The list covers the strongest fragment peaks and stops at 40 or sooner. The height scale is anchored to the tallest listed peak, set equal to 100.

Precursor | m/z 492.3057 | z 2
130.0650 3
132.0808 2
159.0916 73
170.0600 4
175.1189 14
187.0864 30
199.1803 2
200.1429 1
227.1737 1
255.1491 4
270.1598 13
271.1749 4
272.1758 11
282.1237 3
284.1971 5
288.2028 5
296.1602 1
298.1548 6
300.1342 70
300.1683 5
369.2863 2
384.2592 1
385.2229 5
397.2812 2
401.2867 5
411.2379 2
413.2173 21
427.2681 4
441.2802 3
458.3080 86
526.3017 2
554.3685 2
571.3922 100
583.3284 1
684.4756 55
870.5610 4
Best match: [Acetyl]-AWLLGLLR [99%]
Chemical formula: C48H78N12O10
Matched intensity: 88%
Protein match: Glycine N-methyltransferase (GNMT, Q14749)
Residues: 47-54
Species: Homo sapiens
Order not fixed by the main ion series: none
Matched peaks: 175.1189 (y1); 288.2028 (y2); 401.2867 (y3); 458.3080 (y4); 571.3922 (y5); 684.4756 (y6); 870.5610 (y7); 300.1342 (b2); 413.2173 (b3); 526.3017 (b4); 583.3284 (b5); 271.1749 (y2-NH3); 384.2592 (y3-NH3); 441.2802 (y4-NH3); 554.3685 (y5-NH3); 427.2681 (y7-NH3++); 282.1237 (b2-H2O); 385.2229 (a3); 199.1803 (internal LL-CO); 227.1737 (internal LL); 272.1758 (internal WL-CO); 284.1971 (internal LLG); 300.1683 (internal WL); 397.2812 (internal LLGL); 159.0916 (imm(W))

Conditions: The sample material stems from Homo sapiens. Digestion protease: trypsin. Fragmentation was carried out by HCD.